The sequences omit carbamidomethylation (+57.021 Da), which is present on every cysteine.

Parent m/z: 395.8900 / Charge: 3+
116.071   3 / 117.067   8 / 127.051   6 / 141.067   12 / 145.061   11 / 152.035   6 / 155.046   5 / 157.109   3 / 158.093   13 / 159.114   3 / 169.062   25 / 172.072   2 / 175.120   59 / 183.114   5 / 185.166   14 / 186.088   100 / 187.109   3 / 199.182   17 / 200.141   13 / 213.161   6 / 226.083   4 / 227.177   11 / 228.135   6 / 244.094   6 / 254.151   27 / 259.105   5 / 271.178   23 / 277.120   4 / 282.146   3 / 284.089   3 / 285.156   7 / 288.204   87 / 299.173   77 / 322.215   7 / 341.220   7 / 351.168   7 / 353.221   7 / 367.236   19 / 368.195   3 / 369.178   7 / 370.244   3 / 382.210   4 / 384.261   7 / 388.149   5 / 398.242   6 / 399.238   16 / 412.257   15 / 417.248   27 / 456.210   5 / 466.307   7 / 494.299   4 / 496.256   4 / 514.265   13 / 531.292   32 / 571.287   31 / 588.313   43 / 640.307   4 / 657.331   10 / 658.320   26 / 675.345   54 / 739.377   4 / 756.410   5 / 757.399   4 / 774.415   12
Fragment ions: 175.120 [y1]; 288.204 [y2]; 417.248 [y3]; 531.292 [y4]; 588.313 [y5]; 675.345 [y6]; 774.415 [y7]; 186.088 [b2]; 299.173 [b3]; 412.257 [b4]; 157.109 [y1-18]; 399.238 [y3-18]; 514.265 [y4-17]; 571.287 [y5-17]; 657.331 [y6-18]; 658.320 [y6-17]; 756.410 [y7-18]; 169.062 [b2-17]; 282.146 [b3-17]; 494.299 [b5-17]; 158.093 [a2]; 271.178 [a3]; 384.261 [a4]; 117.067 [int(SG-28)]; 127.051 [int(SG-18)]; 145.061 [int(SG)]; 159.114 [int(VS-28)]; 172.072 [int(GN)]; 185.166 [int(LV-28)]; 187.109 [int(VS)]; 199.182 [int(IL-28)]; 200.141 [int(NI-28)]; 213.161 [int(LV)]; 226.083 [int(NE-18)]; 227.177 [int(IL)]; 228.135 [int(NI)]; 244.094 [int(NE)]; 259.105 [int(SGN)]; 341.220 [int(NIL)]; 388.149 [int(SGNE)]
Leading candidate: ANILVSGNEIR
Confidence in the match: 0.90
Modified residues: none; Calculated mass: 1184.6513 Da; Precursor mass error: -2.7 ppm; Cleavages seen: 9 of 10; Species: Homo sapiens

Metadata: The sample originates from Homo sapiens. Protein cleavage by trypsin. The data were collected using HCD fragmentation.